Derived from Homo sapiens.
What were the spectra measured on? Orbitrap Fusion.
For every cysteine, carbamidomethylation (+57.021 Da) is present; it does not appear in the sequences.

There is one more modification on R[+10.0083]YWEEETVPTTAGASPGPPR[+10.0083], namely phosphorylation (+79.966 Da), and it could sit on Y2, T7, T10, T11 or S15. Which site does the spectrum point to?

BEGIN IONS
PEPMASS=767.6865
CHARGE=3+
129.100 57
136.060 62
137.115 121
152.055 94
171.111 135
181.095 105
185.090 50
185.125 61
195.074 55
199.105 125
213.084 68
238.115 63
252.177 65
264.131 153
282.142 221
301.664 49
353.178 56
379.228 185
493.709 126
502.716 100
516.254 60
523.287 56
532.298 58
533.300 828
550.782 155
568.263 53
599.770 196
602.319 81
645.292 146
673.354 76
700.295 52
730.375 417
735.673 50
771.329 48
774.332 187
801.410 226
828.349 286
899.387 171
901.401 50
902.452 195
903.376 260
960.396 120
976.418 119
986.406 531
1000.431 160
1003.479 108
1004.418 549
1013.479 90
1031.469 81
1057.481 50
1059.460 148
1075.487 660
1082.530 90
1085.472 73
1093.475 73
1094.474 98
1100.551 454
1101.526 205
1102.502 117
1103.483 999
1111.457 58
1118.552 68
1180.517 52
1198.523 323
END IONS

There is a fit between y6 at 700.295, y8 at 828.349 and y9 at 899.387 and S15, and none between y6 at 700.295, y8 at 828.349 and y9 at 899.387 and T11. Putting the modification on S15 matches y8 at 828.349, y9 at 899.387 and y10 at 1000.431; putting it on T10 does not. With the modification on S15 there is a fit to b7 at 1004.418, b8 at 1103.483 and y12 at 1198.523; with it on T7 there is not. The residue carrying it is S15: R[+10.0083]YWEEETVPTTAGAS[+79.9663]PGPPR[+10.0083].

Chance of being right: 98%
Matched peaks: y1 = 185.125, y3 = 379.228, y5 = 533.300, y6 = 700.295, y7 = 771.329, y8 = 828.349, y9 = 899.387, y10 = 1000.431, y12 = 1198.523, y12++ = 599.770, b3 = 516.254, b4 = 645.292, b5 = 774.332, b6 = 903.376, b7 = 1004.418, b7++ = 502.716, b8 = 1103.483, y6-H3PO4 = 602.319, y6-H3PO4++ = 301.664, y7-H3PO4 = 673.354, y8-H3PO4 = 730.375, y9-H3PO4 = 801.410, y10-H3PO4 = 902.452, y12-H3PO4 = 1100.551, y12-H2O = 1180.517, y12-H3PO4++ = 550.782, b7-H2O++ = 493.709, b8-H2O = 1085.472, a7 = 976.418, a8 = 1075.487, internal-PT-CO = 171.111, internal-PT-H2O = 181.095, internal-PT = 199.105